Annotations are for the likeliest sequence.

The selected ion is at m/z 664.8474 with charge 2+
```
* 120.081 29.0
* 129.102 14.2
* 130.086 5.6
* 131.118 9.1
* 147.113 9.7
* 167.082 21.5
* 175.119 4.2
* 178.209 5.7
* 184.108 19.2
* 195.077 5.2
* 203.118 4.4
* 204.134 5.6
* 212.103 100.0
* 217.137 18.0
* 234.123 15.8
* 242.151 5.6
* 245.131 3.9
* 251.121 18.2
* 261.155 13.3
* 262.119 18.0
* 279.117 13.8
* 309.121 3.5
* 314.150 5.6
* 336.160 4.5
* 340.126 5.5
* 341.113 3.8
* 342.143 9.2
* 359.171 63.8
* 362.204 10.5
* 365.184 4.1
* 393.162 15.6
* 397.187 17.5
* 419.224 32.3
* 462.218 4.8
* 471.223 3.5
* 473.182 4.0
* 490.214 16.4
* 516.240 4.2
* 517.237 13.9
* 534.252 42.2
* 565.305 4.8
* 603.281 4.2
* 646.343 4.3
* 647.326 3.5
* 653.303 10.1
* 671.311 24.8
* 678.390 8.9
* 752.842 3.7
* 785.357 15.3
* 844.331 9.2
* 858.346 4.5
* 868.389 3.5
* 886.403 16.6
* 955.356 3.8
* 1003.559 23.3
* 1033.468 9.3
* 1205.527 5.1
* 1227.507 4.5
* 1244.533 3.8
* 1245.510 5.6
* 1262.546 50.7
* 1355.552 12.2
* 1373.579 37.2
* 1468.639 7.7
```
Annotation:
* 129.102 = y1-H2O
* 130.086 = y1-NH3
* 147.113 = y1
* 184.108 = a2
* 195.077 = b2-NH3
* 212.103 = b2
* 309.121 = b3-NH3
* 365.184 = y3
* 565.305 = y5
* 678.390 = y6
* 1003.559 = y9
Interpretation: NPNPDILSIMSK
How sure: high
Mods: none
Calculated monoisotopic mass: 1327.6806 Da
Mass error: -0.3 ppm
Explained intensity: 23%
Protein match: Distal membrane-arm assembly complex protein 2 (LOC113499167, A0A7E5W3X2)
Residues: 68-79
Species: Trichoplusia ni
Stretches of unproven order: N1-P2, P4-I6, S8-I9, M10-S11

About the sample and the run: The study's record names Spodoptera frugiperda and Trichoplusia ni. The sample: strain: High Five; material: cells; extract: tryptic peptides, high pH reversed-phase prefractionated; method: MaxQuant Andromeda peak list, HCD FTMS. Digestion was done with trypsin. Peaks come from MaxQuant's processed lists, in which most multiply charged fragments are given as 1+.